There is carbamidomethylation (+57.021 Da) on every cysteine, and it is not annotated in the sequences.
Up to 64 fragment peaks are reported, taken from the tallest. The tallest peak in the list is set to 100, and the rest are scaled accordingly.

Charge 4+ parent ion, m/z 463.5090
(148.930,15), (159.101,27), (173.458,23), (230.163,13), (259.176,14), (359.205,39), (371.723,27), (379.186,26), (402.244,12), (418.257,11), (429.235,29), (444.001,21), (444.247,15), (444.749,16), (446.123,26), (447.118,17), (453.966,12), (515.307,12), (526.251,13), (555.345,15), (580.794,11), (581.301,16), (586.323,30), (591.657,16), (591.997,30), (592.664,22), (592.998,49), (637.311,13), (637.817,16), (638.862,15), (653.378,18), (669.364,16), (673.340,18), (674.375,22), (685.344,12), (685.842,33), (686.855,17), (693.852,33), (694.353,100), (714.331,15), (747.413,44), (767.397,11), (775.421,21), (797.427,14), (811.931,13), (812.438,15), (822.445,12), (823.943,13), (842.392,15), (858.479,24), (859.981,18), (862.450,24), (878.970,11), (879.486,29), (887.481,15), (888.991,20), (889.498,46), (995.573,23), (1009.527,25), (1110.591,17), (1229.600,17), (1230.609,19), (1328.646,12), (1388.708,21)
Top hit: QLLSGHLTQDQVREVK
Confidence: 90%
Mods: none
Calculated monoisotopic mass: 1850.0010 Da
Source protein: Dedicator of cytokinesis protein 3 (Dock3, Q8CIQ7)
Protein's organism: Mus musculus
Fragment matches:
z2: 230.163
c2: 259.176
z3: 359.205
z6^2+: 371.723
z7^2+: 429.235
z4: 515.307
c6: 653.378
c12^2+: 669.364
c13^2+: 747.413
z14^2+: 797.427
c14^2+: 811.931
c14^2+ isotope: 812.438
c9: 995.573
c10: 1110.591

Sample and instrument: The sample was obtained from Mus musculus. Conditions of this sample: run type: fraction series; strain: C57BL/6; material: cerebellum; extract: synaptosome fraction; treatment: DSSO cross-linking; fraction: SCX fraction 19. Peptides were generated by digestion with trypsin. These are ETD spectra acquired on LTQ Orbitrap Elite.